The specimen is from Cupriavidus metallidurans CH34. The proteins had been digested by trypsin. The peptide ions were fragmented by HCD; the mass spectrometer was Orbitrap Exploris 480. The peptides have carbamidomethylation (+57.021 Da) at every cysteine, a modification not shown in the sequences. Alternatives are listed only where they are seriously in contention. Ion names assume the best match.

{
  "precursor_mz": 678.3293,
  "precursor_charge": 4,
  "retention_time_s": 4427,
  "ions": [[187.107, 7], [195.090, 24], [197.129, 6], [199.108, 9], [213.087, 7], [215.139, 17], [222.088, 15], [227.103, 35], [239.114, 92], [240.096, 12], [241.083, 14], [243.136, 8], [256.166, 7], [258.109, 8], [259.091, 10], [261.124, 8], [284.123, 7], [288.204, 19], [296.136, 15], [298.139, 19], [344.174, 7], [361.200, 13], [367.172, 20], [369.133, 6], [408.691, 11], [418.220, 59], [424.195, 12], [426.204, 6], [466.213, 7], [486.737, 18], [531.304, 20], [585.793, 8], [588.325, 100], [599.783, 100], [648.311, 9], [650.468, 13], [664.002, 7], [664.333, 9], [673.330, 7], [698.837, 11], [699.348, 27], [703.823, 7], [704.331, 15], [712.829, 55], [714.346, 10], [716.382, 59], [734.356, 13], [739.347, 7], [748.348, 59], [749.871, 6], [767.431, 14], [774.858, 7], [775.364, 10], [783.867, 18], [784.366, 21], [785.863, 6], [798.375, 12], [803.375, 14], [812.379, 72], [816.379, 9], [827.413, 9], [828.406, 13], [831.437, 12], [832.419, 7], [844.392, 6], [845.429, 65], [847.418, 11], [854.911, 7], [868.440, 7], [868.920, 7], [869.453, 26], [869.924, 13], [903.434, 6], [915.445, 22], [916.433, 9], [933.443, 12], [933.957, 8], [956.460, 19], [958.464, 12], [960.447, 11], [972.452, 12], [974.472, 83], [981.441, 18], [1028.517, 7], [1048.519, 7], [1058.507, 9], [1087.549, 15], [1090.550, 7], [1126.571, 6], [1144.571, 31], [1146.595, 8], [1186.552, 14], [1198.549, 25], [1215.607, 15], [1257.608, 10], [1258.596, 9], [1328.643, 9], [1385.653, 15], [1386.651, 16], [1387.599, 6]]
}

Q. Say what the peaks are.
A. 361.200 y2, 418.220 y3, 531.304 y4, 588.325 y5, 716.382 y6, 845.429 y7, 974.472 y8, 1087.549 y9, 1144.571 y10, 1215.607 y11, 869.924 y16 2+, 239.114 b2, 296.136 b3, 367.172 b4, 424.195 b5, 261.124 b6 2+, 816.379 b9, 408.691 b9 2+, 915.445 b10, 972.452 b11, 486.737 b11 2+, 1198.549 b13, 599.783 b13 2+, 648.311 b14 2+, 712.829 b15 2+, 748.348 b16 2+, 783.867 b17 2+, 812.379 b18 2+, 868.920 b19 2+, 933.443 b20 2+, 344.174 y2-NH3, 699.348 y6-NH3, 827.413 y7-H2O, 828.406 y7-NH3, 956.460 y8-H2O, 1126.571 y10-H2O, 798.375 b9-H2O, 703.823 b15-H2O 2+, 739.347 b16-H2O 2+, 774.858 b17-H2O 2+, 803.375 b18-H2O 2+, 195.090 HG internal, 199.108 PE-CO internal, 215.139 LE-CO internal, 227.103 PE internal, 240.096 EQ-H2O internal, 241.083 EE-H2O internal, 243.136 LE internal, 258.109 EQ internal, 259.091 EE internal, 284.123 GPE internal, 298.139 PEA internal, 775.364 b17-H2O 2+ isotope, 784.366 b17 2+ isotope

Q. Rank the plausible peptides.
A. THGAGPASHVGPEPEAAGLEEQGLGWR - near certain, 99%

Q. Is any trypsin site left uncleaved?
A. None were missed.

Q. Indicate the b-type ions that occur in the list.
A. b2, b3, b4, b5, b6, b9, b10, b11, b13, b14, b15, b16, b17, b18, b19 and b20.